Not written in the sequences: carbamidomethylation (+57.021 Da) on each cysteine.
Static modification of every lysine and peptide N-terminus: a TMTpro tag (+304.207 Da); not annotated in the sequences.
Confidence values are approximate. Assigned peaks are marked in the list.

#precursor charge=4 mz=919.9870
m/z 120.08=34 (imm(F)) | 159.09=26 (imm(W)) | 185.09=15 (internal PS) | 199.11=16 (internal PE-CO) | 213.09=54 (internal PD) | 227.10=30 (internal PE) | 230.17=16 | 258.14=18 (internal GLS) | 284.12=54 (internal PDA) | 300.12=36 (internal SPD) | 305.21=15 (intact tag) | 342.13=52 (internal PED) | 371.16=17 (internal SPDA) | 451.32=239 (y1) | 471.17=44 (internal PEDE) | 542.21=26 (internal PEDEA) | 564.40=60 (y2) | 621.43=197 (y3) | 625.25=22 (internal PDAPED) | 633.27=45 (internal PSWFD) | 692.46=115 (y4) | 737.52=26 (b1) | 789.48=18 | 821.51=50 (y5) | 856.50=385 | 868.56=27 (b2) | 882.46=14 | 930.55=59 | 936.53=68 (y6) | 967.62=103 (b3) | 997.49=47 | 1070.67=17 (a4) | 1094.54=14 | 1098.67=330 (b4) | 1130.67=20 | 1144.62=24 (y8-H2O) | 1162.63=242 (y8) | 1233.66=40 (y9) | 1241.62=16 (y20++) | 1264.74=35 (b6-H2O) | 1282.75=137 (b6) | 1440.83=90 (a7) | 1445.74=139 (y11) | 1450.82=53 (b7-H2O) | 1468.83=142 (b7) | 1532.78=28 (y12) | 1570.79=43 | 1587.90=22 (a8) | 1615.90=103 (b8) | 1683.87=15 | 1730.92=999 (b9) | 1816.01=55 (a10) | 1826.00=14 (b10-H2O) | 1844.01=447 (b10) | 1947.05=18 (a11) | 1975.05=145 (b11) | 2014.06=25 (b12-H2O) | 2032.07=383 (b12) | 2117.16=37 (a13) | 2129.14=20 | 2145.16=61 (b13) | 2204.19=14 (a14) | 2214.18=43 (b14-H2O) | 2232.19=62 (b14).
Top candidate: KMVMPSWFDLMGLSPDAPEDEAGIK (firm)
Matched intensity: 89% | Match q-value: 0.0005 | Source protein: Acyl-protein thioesterase 2 (Lypla2, Q9QYL8) | Location: 69-93 | Taxon: Rattus norvegicus | Measured neutral mass: 3675.919 Da | Cleavage: one end was not made by the enzyme

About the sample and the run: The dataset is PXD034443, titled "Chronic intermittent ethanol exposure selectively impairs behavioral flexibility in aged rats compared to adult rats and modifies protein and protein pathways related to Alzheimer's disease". Biological source: Rattus norvegicus. The proteins underwent trypsin digestion. Source instrument: Q Exactive HF.